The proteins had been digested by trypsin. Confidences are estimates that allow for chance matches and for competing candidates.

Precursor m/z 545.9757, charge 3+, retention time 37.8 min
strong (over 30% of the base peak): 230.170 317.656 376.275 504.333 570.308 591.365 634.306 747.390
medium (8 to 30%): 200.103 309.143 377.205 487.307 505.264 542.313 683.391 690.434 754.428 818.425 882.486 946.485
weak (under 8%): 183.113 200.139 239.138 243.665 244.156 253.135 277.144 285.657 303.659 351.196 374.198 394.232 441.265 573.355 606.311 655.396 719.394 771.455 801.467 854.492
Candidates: {"[+229.1629]-M[+15.9949]QELAQVSQK[+229.1629]": "99%"}
PTMs: a TMT 6/10/11-plex tag on the N-terminus, oxidation on M1 and a TMT 6/10/11-plex tag on K10; Monoisotopic mass: 1634.9067 Da; Matched intensity: 82%; Backbone bonds with an ion: 9 of 9; Neutral mass: 1634.905 Da; Stretches of unproven order: none
Peak assignments: 200.103 -> internal AQ; 230.170 -> whole tag; 244.156 -> y(2)-NH3²⁺; 376.275 -> y(1); 377.205 -> b(1); 441.265 -> b(2)-CH4SO; 487.307 -> y(2)-NH3; 504.333 -> y(2); 505.264 -> b(2); 570.308 -> b(3)-CH4SO; 573.355 -> y(3)-H2O; 591.365 -> y(3); 606.311 -> a(3); 634.306 -> b(3); 683.391 -> b(4)-CH4SO; 690.434 -> y(4); 719.394 -> a(4); 747.390 -> b(4); 754.428 -> b(5)-CH4SO; 801.467 -> y(5)-NH3; 818.425 -> b(5); 882.486 -> b(6)-CH4SO; 946.485 -> b(6)